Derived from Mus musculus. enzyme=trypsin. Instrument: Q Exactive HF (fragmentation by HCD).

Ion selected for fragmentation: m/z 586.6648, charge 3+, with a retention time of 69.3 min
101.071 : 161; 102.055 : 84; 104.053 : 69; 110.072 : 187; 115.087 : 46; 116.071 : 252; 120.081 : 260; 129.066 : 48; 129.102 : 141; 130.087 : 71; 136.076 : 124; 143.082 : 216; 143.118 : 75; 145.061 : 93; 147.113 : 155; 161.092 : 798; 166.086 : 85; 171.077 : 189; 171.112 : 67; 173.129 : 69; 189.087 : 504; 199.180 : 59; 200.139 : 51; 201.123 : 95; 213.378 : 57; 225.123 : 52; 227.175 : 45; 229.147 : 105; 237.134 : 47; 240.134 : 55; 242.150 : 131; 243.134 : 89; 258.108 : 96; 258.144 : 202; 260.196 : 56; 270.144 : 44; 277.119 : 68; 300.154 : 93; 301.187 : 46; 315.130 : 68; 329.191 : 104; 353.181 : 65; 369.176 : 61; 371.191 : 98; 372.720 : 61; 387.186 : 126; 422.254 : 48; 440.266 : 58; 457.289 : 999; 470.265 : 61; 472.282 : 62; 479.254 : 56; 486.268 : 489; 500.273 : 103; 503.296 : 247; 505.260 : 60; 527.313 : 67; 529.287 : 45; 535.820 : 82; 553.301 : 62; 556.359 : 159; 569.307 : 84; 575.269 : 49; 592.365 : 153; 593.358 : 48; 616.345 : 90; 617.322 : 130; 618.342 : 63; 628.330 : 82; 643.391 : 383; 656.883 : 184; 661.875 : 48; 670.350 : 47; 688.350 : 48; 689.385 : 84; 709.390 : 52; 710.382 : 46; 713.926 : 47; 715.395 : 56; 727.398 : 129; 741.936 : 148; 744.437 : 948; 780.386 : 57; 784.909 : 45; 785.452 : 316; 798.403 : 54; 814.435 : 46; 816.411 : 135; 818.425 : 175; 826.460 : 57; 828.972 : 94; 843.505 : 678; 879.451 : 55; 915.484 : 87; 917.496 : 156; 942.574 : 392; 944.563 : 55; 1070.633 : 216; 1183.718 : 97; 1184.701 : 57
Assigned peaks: 147.113 -> y1 +K, 457.289 -> y4 +PGR, 229.147 -> y4++, 556.359 -> y5 +V, 643.391 -> y6 +S, 744.437 -> y7 +T, 372.720 -> y7++, 843.505 -> y8 +V, 422.254 -> y8++, 942.574 -> y9 +V, 1070.633 -> y10 +Q, 535.820 -> y10++, 1183.718 -> y11 +L, 592.365 -> y11++, 656.883 -> y12++ +E, 741.936 -> y14++ +GL, 785.452 -> y15++ +S, 828.972 -> y16++ +S, 189.087 -> b2 +TS, 575.269 -> b6, 688.350 -> b7 +L, 816.411 -> b8 +Q, 915.484 -> b9 +V, 129.102 -> y1-H2O, 130.087 -> y1-NH3, 440.266 -> y4-NH3, 171.077 -> b2-H2O, 258.108 -> b3-H2O, 315.130 -> b4-H2O, 798.403 -> b8-H2O, 161.092 -> a2, 143.118 -> internal GL-CO, 145.061 -> internal SG, 171.112 -> internal GL, 173.129 -> internal VT-CO, 201.123 -> internal VT, 225.123 -> internal LE-H2O, 240.134 -> internal SGL-H2O, 242.150 -> internal LQ, 243.134 -> internal LE, 258.144 -> internal SGL, 300.154 -> internal GLE, 353.181 -> internal ELQ-H2O, 371.191 -> internal ELQ, 387.186 -> internal SGLE, 470.265 -> internal ELQV, 101.071 -> imm. Q, 102.055 -> imm. E
Call: TSSGLELQVVTSVPGRK [very high, 99%]
Calculated monoisotopic mass: 1756.9683 Da; Error: +2.4 ppm; Intensity explained: 65%; Bonds covered: 13 of 16; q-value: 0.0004; Protein's organism: Mus musculus